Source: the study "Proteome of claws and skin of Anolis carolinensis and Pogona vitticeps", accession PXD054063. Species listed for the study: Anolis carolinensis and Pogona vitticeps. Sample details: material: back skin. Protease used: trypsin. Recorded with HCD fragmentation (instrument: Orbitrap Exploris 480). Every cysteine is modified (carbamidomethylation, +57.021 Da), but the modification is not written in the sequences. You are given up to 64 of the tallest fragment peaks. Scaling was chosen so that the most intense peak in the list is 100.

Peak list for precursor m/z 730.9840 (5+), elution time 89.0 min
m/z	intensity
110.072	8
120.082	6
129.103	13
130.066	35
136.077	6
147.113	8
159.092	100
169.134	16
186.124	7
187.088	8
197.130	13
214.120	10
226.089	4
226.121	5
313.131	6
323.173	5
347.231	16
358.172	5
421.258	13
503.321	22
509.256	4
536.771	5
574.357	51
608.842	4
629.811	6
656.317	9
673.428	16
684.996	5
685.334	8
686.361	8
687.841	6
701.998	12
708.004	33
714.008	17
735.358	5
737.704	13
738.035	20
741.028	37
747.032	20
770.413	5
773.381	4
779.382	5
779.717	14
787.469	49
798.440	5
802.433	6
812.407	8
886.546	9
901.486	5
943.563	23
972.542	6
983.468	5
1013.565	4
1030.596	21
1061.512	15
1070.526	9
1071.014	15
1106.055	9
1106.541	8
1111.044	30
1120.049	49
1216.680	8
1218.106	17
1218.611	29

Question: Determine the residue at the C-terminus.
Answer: K, lysine.

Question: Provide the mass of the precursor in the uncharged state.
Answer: First m/z − 1.00728, then × 5: 3649.884 Da.

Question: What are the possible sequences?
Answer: LGIHPLSCHGWIVGEHGDSSVPVWSGVNVAGVSLK [99%]

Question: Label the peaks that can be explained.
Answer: 147.113 is y1; 347.231 is y3; 503.321 is y5; 574.357 is y6; 673.428 is y7; 787.469 is y8; 886.546 is y9; 943.563 is y10; 1030.596 is y11; 1216.680 is y12; 608.842 is y12²⁺; 421.258 is b4; 536.771 is b10²⁺; 629.811 is b11²⁺; 686.361 is b12²⁺; 983.468 is b18²⁺; 684.996 is b19³⁺; 714.008 is b20³⁺; 1120.049 is b21²⁺; 747.032 is b21³⁺; 779.382 is b22³⁺; 1218.106 is b23²⁺; 812.407 is b23³⁺; 129.103 is y1-H2O; 1013.565 is y11-NH3; 1061.512 is b20-H2O²⁺; 1111.044 is b21-H2O²⁺; 169.134 is int. VP-CO; 186.124 is int. VN-CO; 197.130 is int. VP; 214.120 is int. VN; 358.172 is int. SGVN; 110.072 is H immonium; 159.092 is W immonium; 685.334 is b19³⁺+i; 1218.611 is b23²⁺+i

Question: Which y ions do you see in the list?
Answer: y1, y3, y5, y6, y7, y8, y9, y10, y11 and y12.

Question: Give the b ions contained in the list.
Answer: b4, b10, b11, b12, b18, b19, b20, b21, b22 and b23.